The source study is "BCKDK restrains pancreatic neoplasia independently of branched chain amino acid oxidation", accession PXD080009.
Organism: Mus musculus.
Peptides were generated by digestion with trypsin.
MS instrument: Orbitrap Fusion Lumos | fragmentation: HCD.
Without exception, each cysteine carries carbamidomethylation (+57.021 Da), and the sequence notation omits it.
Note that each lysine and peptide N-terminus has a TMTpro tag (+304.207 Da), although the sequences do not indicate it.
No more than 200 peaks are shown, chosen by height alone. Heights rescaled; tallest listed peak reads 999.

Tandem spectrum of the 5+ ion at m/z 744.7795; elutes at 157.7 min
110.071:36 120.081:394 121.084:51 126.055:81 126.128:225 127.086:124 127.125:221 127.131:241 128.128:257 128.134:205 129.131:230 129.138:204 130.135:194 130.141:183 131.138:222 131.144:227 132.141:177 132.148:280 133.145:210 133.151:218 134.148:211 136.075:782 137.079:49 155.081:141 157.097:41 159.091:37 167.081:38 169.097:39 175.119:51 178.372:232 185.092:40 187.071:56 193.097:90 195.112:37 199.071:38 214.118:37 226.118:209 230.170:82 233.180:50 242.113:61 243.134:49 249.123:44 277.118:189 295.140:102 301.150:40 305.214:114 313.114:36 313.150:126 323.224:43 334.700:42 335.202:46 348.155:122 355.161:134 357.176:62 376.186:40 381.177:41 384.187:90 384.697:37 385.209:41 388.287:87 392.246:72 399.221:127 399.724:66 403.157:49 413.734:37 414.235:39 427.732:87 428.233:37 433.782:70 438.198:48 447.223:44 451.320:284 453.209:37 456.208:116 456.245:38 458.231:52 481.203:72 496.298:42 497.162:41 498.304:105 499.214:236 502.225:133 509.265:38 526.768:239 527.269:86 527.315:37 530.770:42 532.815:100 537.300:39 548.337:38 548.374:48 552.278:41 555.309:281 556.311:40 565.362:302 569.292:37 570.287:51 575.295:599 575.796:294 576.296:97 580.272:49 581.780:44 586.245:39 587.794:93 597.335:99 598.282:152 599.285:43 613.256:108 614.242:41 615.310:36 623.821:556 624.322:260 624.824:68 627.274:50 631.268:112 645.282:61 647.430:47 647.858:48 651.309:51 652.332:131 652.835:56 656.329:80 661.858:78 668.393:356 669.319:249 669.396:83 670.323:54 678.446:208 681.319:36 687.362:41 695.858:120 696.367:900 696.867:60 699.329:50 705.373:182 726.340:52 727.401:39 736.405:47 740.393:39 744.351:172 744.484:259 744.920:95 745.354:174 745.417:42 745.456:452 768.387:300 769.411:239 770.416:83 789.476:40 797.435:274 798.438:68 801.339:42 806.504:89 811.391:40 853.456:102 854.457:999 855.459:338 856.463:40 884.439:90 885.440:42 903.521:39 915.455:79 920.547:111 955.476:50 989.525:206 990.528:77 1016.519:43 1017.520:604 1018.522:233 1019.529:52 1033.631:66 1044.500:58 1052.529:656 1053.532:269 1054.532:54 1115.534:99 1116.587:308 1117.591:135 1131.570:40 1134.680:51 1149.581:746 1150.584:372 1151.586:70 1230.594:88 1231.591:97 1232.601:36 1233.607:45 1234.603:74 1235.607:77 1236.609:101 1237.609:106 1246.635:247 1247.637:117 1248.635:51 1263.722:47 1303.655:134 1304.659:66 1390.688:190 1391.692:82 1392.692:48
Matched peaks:
175.119 → y1 +R
496.298 → y4 +HAL
656.329 → y5 +C
769.411 → y6 +L
385.209 → y6^2
884.439 → y7 +D
955.476 → y8 +A
1052.529 → y9 +P
526.768 → y9^2
1149.581 → y10 +P
575.295 → y10^2
1246.635 → y11 +P
623.821 → y11^2
1303.655 → y12 +G
652.332 → y12^2
1390.688 → y13 +S
392.246 → b1 +S
555.309 → b2 +Y
668.393 → b3 +I
797.435 → b4 +E
854.457 → b5 +G
1017.520 → b6 +Y
1116.587 → b7 +V
1131.570 → y10-H2O
615.310 → y11-NH3^2
537.300 → b2-H2O
527.315 → a2
989.525 → a6
127.086 → int. GP-CO
155.081 → int. GP
157.097 → int. PS-CO
167.081 → int. PS-H2O
169.097 → int. PA
185.092 → int. PS
187.071 → int. EG
195.112 → int. PP
242.113 → int. SGP
243.134 → int. IE
249.123 → int. FE-CO
277.118 → int. FE
295.140 → int. PSQ-H2O
313.150 → int. PSQ
348.155 → int. FEA
357.176 → int. ADVA
376.186 → int. VFE
381.177 → int. PPAD
384.187 → int. PSQA
447.223 → int. YVPS
499.214 → int. PSQAD
598.282 → int. PSQADV
110.071 → immonium H
120.081 → immonium F
136.075 → immonium Y
305.214 → tag ion
126.128 → reporter ion
127.125 → reporter ion
127.131 → reporter ion
128.128 → reporter ion
128.134 → reporter ion
129.131 → reporter ion
129.138 → reporter ion
130.135 → reporter ion
130.141 → reporter ion
131.138 → reporter ion
131.144 → reporter ion
132.141 → reporter ion
132.148 → reporter ion
133.145 → reporter ion
133.151 → reporter ion
134.148 → reporter ion
121.084 → immonium F+i
137.079 → immonium Y+i
527.269 → y9^2+i
556.311 → b2+i
575.796 → y10^2+i
576.296 → y10^2+2i
599.285 → int. PSQADV+i
624.322 → y11^2+i
624.824 → y11^2+2i
652.835 → y12^2+i
669.396 → b3+i
770.416 → y6+i
798.438 → b4+i
855.459 → b5+i
856.463 → b5+2i
885.440 → y7+i
990.528 → a6+i
1018.522 → b6+i
1019.529 → b6+2i
1053.532 → y9+i
1054.532 → y9+2i
1117.591 → b7+i
1150.584 → y10+i
1151.586 → y10+2i
1247.637 → y11+i
1248.635 → y11+2i
1304.659 → y12+i
1391.692 → y13+i
1392.692 → y13+2i
Proposed peptides:
- SYIEGYVPSQADVAVFEAVSGPPPADLCHALR, confident, 99%
Mods: only the fixed ones
Chemical formula: C161[13C]7H256N40[15N]2O51S
Cleavages seen: 18 of 31
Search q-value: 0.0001
Organism: Mus musculus
Neutral mass: 3718.861 Da
Residues whose order the peaks leave open: P8-V19, H29-L31